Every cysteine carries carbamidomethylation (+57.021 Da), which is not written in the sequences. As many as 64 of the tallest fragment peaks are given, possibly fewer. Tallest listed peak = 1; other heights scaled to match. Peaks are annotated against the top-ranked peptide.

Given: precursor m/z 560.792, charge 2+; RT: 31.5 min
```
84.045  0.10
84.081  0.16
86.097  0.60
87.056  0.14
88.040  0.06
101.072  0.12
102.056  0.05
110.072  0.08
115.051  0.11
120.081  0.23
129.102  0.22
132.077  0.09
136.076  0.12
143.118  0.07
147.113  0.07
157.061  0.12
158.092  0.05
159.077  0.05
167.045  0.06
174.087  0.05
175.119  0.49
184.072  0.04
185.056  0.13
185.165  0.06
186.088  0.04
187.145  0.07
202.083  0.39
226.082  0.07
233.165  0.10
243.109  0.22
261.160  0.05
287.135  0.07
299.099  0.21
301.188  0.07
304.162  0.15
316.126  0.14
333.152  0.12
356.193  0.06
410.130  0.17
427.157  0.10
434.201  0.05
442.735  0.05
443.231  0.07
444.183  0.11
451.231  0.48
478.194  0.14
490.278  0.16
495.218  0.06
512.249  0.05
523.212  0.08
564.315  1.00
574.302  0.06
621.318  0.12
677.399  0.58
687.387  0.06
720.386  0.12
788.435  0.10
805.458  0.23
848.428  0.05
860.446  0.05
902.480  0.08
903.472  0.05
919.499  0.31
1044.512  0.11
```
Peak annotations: 175.119 [y1 +R], 304.162 [y2 +E], 451.231 [y3 +F], 564.315 [y4 +L], 677.399 [y5 +I], 805.458 [y6 +Q], 919.499 [y7 +N], 202.083 [b2 +SN], 316.126 [b3 +N], 444.183 [b4 +Q], 158.092 [y1-NH3], 287.135 [y2-NH3], 434.201 [y3-NH3], 788.435 [y6-NH3], 902.480 [y7-NH3], 184.072 [b2-H2O], 185.056 [b2-NH3], 299.099 [b3-NH3], 427.157 [b4-NH3], 174.087 [a2], 233.165 [internal LF-CO], 243.109 [internal NQ], 261.160 [internal LF], 356.193 [internal NQI], 84.045 [E-H2O immonium], 86.097 [L/I immonium], 87.056 [N immonium], 101.072 [Q immonium], 102.056 [E immonium], 120.081 [F immonium]
Peptide matches:
* SNNQILFER	0.99
Chemical formula: C48H77N15O16
Matched intensity: 68%
Cleavages seen: 7 of 8
Neutral mass: 1119.569 Da

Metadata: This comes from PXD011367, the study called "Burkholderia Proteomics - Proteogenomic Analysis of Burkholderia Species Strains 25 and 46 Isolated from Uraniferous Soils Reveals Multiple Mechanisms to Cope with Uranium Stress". The sample was taken from Burkholderia sp. H5.7(2011). Conditions of this sample: strain: SRS-46; genome: SAMN08567954; material: cells; treatment: untreated (no uranium); dose: 0 µM uranium; time: 1 day; medium: 4 M medium with 0.04% yeast extract. Proteins were digested with trypsin. The instrument used was Q Exactive.